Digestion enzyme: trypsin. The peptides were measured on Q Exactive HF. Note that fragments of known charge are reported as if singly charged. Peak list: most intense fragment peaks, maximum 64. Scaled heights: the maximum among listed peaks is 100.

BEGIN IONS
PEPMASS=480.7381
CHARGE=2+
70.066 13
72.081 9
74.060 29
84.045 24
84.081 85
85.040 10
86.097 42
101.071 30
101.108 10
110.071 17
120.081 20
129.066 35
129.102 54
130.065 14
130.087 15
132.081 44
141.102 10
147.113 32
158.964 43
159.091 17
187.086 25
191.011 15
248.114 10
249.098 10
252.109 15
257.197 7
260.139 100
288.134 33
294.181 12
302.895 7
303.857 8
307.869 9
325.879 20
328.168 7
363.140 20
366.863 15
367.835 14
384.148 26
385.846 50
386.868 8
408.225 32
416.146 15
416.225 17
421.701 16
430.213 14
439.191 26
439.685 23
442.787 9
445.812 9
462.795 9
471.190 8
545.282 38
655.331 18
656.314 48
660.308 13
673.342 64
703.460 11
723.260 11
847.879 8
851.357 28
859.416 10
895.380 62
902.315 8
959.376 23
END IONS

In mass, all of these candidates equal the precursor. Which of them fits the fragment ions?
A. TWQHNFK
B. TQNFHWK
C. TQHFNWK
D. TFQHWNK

A; TWQHNFK.

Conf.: confident, 99%
Fragment ions:
ion	m/z
a1	74.060
imm. Q-NH3	84.045
imm. K-NH3	84.081
imm. Q	101.071
imm. K	101.108
imm. H	110.071
imm. F	120.081
y1-H2O	129.102
y1-NH3	130.087
y1	147.113
imm. W	159.091
a2	260.139
b2	288.134
y2	294.181
y3	408.225
y6-NH3++	421.701
y6++	430.213
y4	545.282
y5-NH3	656.314
y5	673.342
y6	859.416